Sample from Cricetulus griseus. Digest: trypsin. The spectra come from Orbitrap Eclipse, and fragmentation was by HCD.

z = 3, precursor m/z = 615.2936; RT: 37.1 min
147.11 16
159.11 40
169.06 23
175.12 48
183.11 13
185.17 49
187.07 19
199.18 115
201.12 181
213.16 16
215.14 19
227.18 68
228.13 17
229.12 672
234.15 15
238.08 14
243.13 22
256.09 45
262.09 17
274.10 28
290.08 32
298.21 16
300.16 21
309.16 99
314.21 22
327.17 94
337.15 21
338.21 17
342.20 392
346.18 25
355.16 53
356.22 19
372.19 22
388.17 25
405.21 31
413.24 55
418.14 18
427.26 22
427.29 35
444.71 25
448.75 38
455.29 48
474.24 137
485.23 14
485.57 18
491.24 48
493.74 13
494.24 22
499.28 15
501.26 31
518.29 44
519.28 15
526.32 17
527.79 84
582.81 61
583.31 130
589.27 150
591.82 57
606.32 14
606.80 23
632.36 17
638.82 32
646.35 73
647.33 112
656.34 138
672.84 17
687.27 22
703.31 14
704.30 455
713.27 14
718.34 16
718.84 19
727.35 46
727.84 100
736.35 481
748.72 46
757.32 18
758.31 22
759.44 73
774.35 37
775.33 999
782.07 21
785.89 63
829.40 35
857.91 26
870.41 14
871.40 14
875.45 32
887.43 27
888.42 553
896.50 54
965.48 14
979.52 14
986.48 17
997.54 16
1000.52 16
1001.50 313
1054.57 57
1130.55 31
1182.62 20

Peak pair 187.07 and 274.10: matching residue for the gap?
Delta = 87.03; match: serine (S) (residue mass 87.03).

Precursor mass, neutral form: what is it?
Multiplying (m/z − 1.00728) by 3 gives a neutral mass of 1842.859 Da.

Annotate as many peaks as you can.
736.35 is y(12)(2+), 656.34 is y(11)(2+), 583.31 is y(10)-NH3(2+), 647.33 is y(11)-H2O(2+), 727.84 is y(12)-NH3(2+), 527.79 is y(9)(2+), 646.35 is y(5), 759.44 is y(6), 785.89 is y(13)(2+), 582.81 is y(10)-H2O(2+), 591.82 is y(10)(2+), 1054.57 is y(9), 896.50 is y(7), 355.16 is b(4)-H2O, 175.12 is y(1), 727.35 is y(12)-H2O(2+), 256.09 is b(3)-H2O, 518.29 is y(4), 448.75 is y(7)(2+), 829.40 is y(14)(2+), 405.21 is y(3), 274.10 is b(3), 857.91 is y(15)(2+), 169.06 is b(2)-H2O, 1182.62 is y(10), 187.07 is b(2), 418.14 is int. C[Carbamidomethyl]EQ, 997.54 is y(8), 499.28 is y(8)(2+)

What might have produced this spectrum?
EGSVC[Carbamidomethyl]EQGTHLQLTER (prob. 0.99)

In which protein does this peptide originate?
Antigen peptide transporter 1 (Tap2, G3HQS9), residues 693 to 708; number of other genes with the same peptide: 1.